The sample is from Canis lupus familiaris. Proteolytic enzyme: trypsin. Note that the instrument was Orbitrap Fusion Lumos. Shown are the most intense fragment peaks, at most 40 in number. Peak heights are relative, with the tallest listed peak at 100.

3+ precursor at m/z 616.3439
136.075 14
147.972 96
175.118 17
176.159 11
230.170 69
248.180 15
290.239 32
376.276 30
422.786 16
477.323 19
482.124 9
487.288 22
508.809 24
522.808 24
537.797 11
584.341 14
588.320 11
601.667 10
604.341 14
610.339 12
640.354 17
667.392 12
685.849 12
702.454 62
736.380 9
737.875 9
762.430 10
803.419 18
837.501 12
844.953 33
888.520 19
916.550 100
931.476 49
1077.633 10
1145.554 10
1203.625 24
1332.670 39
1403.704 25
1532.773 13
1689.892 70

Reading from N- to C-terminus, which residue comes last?
Lysine (K).

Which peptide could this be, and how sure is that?
[+229.1629]-K[+229.1629]DVDGAYM[+31.9898]TK[+229.1629] (prob. 90%)

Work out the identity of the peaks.
y1 (376.276) | y2 (477.323) | y3 (640.354) | y4 (803.419) | y6 (931.476) | b2 (702.454) | b4 (916.550) | b5(2+) (487.288) | b6(2+) (522.808) | b7(2+) (604.341) | b8(2+) (685.849) | b9(2+) (736.380) | parent-H2O(3+) (610.339) | immonium Y (136.075) | intact tag (230.170)